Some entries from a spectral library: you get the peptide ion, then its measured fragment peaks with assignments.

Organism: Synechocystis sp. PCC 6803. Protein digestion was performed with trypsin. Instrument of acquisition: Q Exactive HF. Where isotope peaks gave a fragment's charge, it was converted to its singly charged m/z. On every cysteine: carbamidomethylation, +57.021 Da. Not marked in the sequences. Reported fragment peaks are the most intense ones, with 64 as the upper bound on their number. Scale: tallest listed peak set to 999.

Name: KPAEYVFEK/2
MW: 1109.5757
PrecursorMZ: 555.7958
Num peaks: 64
101.071 21
101.108 108 a1
102.055 37 imm(E)
104.053 19
107.050 20
110.071 46
120.081 106 imm(F)
129.102 999 y1-H2O
130.086 382 y1-NH3
136.071 21
136.076 384 imm(Y)
141.102 70 int PA-CO
144.367 19
147.113 656 y1
165.138 24
169.097 83 int PA
175.107 20
175.119 137
181.133 18
209.128 19 b2-NH3
210.025 51
215.399 211
215.406 38
215.410 24
226.155 54 b2
258.145 98 y2-H2O
276.155 60 y2
277.118 29 int FE
279.181 50 b3-H2O
282.180 26
292.165 66
298.139 113 int PAE
301.830 34
310.176 767
351.255 20
364.150 20 int AEY
381.111 33
392.182 21 int EYV
423.223 112 y3
426.232 22 b4
456.012 20
461.203 114 int PAEY
470.138 18
497.336 20
522.291 53 y4
532.896 18
537.200 23
538.334 84
560.270 102 int PAEYV
589.296 28 b5
618.277 20
678.518 19
685.354 85 y5
688.365 54 b6
707.339 56 int PAEYVF
814.398 93 y6
835.434 96 b7
885.385 20
885.433 198 y7
964.478 43 b8
982.487 783 y8
1093.556 68
1110.582 151 precursor
1120.129 26
Posterior probability: 99%

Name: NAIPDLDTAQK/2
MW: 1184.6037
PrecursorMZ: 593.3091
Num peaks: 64
104.387 13
105.442 13
109.065 20
111.044 15
113.107 12
119.791 13
123.081 46
125.694 11
129.102 23 y1-H2O
133.086 17
141.066 40
149.165 13
151.133 13
154.360 13
158.092 267 a2
164.506 14
168.003 12
186.087 527 b2
186.670 12
213.087 33 int PD
214.289 114
214.296 187
239.095 61
240.134 80
252.151 14
257.161 17 y2-H2O
281.161 65 b3-H2O
282.145 121 b3-NH3
285.009 110
299.061 69
299.171 466 b3
300.590 14
310.158 12
311.854 12
338.153 14
346.208 13 y3
355.069 347
366.953 13
402.959 15
403.316 13
418.995 37
424.718 12
432.088 13
441.198 95 int PDLD
442.480 15
444.227 57 y8^2
447.256 81 y4
457.828 12
502.704 15
519.764 14
562.282 29 y5
595.273 18
613.282 40 int PDLDTA
630.308 25
668.111 14
675.366 97 y6
741.343 20
759.352 16
790.393 35 y7
869.435 44 y8-H2O
887.446 999 y8
1000.529 22 y9
1165.206 17
1186.235 15
Posterior probability: 99%